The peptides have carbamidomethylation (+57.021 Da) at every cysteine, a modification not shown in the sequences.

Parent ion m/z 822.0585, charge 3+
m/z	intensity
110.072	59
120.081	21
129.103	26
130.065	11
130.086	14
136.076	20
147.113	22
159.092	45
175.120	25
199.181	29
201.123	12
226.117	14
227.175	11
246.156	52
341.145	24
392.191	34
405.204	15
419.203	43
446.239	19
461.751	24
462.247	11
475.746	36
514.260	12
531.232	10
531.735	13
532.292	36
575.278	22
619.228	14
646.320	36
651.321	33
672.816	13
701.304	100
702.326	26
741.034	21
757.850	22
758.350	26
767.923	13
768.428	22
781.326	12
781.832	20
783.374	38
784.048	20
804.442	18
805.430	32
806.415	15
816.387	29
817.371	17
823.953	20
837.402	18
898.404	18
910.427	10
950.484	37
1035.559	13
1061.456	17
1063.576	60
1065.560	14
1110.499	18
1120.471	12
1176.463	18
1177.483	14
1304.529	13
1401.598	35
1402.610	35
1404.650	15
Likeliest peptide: DEIRHWILPQDYDHAQ(+0.98)AEAR (confidence 99%)
PTMs: deamidation on Q16
Elemental formula: C108H158N32O35
Share of listed intensity explained: 66%
Cleavages seen: 14 of 19
Protein match: Reticulocalbin-1 (RCN1, Q15293)
Position in protein: 267-286
Species: Homo sapiens
Matched peaks:
110.072	59	imm(H)
120.081	21	unknown
129.103	26	unknown
130.065	11	unknown
130.086	14	unknown
136.076	20	imm(Y)
147.113	22	unknown
159.092	45	imm(W)
175.120	25	y1
199.181	29	IL-CO internal
201.123	12	unknown
226.117	14	PQ internal
227.175	11	IL internal
246.156	52	y2
341.145	24	PQD internal
392.191	34	y7++
405.204	15	unknown
419.203	43	b6++
446.239	19	y4
461.751	24	unknown
462.247	11	unknown
475.746	36	b7++
514.260	12	b4
531.232	10	y9++
531.735	13	y9++ isotope
532.292	36	b8++
575.278	22	y5
619.228	14	unknown
646.320	36	y6
651.321	33	b5
672.816	13	unknown
701.304	100	y12++
702.326	26	unknown
741.034	21	unknown
757.850	22	y13++
758.350	26	y13++ isotope
767.923	13	unknown
768.428	22	unknown
781.326	12	unknown
781.832	20	unknown
783.374	38	y7
784.048	20	unknown
804.442	18	unknown
805.430	32	unknown
806.415	15	unknown
816.387	29	prec-NH3+++
817.371	17	unknown
823.953	20	unknown
837.402	18	b6
898.404	18	y8
910.427	10	unknown
950.484	37	b7
1035.559	13	unknown
1061.456	17	y9
1063.576	60	b8
1065.560	14	unknown
1110.499	18	unknown
1120.471	12	unknown
1176.463	18	unknown
1177.483	14	unknown
1304.529	13	y11
1401.598	35	y12
1402.610	35	y12 isotope
1404.650	15	unknown

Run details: Organism(s): Homo sapiens. Note that fragmentation was by HCD.